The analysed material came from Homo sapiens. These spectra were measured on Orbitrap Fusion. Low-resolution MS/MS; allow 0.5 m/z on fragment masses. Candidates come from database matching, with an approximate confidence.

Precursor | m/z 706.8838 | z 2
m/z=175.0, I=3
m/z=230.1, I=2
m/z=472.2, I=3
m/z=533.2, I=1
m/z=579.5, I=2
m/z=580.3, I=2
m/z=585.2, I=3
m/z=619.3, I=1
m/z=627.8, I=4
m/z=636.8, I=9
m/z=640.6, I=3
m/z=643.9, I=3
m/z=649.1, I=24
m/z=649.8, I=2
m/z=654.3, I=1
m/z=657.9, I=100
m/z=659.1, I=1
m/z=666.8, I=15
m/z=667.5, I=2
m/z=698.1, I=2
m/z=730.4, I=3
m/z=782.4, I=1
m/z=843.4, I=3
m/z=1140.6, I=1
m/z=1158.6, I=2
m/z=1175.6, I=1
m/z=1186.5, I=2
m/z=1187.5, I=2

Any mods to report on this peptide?
Yes; a TMT 6/10/11-plex tag on the N-terminus and phosphorylation on S4.

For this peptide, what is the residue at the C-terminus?
Arginine, i.e. R.

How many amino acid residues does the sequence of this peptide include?
9 residues long.

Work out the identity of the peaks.
175.0 is y_1 +R, 472.2 is y_4 +PLS, 585.2 is y_5 +L, 533.2 is b_2 +[+229.1629]-FR, 654.3 is y_6-H3PO4, 782.4 is y_7-H3PO4, 730.4 is b_4-H3PO4, 843.4 is b_5-H3PO4, 1140.6 is b_8-H3PO4, 657.9 is precursor-H3PO4++

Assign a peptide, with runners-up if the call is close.
1. [+229.1629]-FRQS[+79.9663]LPLSR	0.98

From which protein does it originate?
SRC kinase signaling inhibitor 1 (SRCIN1, Q9C0H9), residues 162 to 170.

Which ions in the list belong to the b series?
b2.

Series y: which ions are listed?
y1, y4 and y5.

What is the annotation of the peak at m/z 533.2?
mz=533.2; ion=b_2; description=the first 2 residues (FR), charge 1+